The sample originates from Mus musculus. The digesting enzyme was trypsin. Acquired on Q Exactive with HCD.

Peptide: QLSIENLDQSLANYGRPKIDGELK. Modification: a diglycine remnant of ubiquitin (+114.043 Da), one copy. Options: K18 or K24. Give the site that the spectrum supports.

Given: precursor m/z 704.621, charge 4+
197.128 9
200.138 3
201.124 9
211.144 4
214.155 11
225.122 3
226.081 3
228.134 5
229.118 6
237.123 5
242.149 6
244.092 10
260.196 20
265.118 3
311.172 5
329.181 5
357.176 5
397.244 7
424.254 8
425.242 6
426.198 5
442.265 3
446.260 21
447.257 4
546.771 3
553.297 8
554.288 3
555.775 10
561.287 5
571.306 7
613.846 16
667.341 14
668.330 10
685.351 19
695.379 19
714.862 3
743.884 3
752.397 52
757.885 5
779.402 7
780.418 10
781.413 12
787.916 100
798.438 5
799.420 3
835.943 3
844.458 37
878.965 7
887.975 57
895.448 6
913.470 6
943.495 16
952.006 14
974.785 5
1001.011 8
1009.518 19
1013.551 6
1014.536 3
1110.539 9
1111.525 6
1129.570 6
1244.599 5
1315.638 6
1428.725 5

Modification site K18, peptide QLSIENLDQSLANYGRPK[GG]IDGELK. A fit to y2 at 260.196, y4 at 446.260 and y5 at 561.287 is obtained with K18 and not with K24.

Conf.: 99%
Annotation: 260.196 is y2, 446.260 is y4, 561.287 is y5, 1013.551 is y8, 613.846 is y10^2+, 695.379 is y11^2+, 752.397 is y12^2+, 787.916 is y13^2+, 844.458 is y14^2+, 887.975 is y15^2+, 952.006 is y16^2+, 1009.518 is y17^2+, 242.149 is b2, 329.181 is b3, 442.265 is b4, 571.306 is b5, 685.351 is b6, 798.438 is b7, 743.884 is y12-17^2+, 779.402 is y13-17^2+, 835.943 is y14-17^2+, 878.965 is y15-18^2+, 943.495 is y16-17^2+, 1001.011 is y17-17^2+, 225.122 is b2-17, 311.172 is b3-18, 424.254 is b4-18, 425.242 is b4-17, 553.297 is b5-18, 667.341 is b6-18, 668.330 is b6-17, 780.418 is b7-18, 781.413 is b7-17, 895.448 is b8-18, 1110.539 is b10-18, 1111.525 is b10-17, 214.155 is a2, 200.138 is int NL-28, 201.124 is int LS, 226.081 is int EN-18, 228.134 is int NL, 229.118 is int LD, 244.092 is int EN, 357.176 is int IEN